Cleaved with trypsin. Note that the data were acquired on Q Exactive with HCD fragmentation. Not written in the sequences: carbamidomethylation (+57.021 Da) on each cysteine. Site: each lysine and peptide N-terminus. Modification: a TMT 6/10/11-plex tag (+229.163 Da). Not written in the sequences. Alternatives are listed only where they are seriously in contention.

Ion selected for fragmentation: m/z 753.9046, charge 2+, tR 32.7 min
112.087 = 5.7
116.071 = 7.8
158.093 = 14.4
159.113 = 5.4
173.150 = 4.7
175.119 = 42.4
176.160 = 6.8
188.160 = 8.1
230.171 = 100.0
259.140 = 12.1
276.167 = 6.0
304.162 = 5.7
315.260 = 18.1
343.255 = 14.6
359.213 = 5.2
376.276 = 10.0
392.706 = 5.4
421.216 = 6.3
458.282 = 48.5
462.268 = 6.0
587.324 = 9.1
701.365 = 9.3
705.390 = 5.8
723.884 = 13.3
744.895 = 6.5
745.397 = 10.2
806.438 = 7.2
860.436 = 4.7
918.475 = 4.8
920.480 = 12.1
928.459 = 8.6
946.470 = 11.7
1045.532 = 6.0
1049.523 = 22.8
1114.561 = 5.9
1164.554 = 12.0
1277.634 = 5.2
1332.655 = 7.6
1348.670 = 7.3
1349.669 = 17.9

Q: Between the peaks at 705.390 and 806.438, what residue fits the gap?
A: Difference 101.048, in line with threonine (T) (residue mass 101.048).

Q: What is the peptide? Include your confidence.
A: IN[Deamidated]ENTGSVSVTR
Reliability: 0.99

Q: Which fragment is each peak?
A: 175.119 y1; 276.167 y2; 462.268 y4; 705.390 y7; 806.438 y8; 920.480 y9; 1049.523 y10; 1164.554 y11; 343.255 b1; 458.282 b2; 587.324 b3; 701.365 b4; 946.470 b7; 1045.532 b8; 158.093 y1-17; 259.140 y2-17; 928.459 b7-18; 1114.561 b9-18; 315.260 a1; 918.475 a7; 744.895 parent-18^2; 745.397 parent-17^2; 112.087 R-17 immonium; 230.171 intact tag

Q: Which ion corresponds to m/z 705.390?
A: It is y7 at m/z 705.390: the last 7 residues (GSVSVTR), charge 1+.

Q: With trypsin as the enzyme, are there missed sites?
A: Zero missed sites.

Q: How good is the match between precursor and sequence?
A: The m/z calculates to 753.9017, so the error is +3.9 ppm.